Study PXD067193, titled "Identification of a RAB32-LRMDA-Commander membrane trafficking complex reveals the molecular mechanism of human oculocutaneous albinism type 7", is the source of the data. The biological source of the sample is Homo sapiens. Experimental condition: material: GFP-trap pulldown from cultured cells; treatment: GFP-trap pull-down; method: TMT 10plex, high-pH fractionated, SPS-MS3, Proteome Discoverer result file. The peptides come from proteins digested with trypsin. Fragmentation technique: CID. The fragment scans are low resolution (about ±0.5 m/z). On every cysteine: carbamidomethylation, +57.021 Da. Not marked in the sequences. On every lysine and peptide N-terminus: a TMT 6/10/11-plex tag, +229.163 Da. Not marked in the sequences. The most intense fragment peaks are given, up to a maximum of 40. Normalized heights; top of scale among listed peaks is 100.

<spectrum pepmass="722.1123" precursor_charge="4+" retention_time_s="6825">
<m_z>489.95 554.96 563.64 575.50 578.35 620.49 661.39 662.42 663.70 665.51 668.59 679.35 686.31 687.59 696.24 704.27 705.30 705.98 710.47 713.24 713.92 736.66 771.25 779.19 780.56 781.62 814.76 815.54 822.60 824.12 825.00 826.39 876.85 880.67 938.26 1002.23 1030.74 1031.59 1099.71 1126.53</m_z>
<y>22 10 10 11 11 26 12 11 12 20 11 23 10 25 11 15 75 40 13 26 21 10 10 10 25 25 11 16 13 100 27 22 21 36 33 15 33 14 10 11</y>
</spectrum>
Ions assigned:
- 575.50: y5
- 665.51: y12 2+
- 780.56: y14 2+
- 824.12: y15 2+
- 880.67: y16 2+
- 938.26: y17 2+
- 1002.23: y18 2+
- 668.59: y18 3+
- 1030.74: y19 2+
- 687.59: y19 3+
- 736.66: y20 3+
- 578.35: b4
- 679.35: b5
- 826.39: b6
- 1126.53: b9
- 779.19: b13 2+
- 1099.71: b19 2+
- 661.39: b5-H2O
Suggested sequence: GAGYTFGQDISETFNHAN[Deamidated]GLTLVSR (65%); GAGYTFGQDISETFN[Deamidated]HANGLTLVSR (20%)
Precursor neutral mass: 2884.420 Da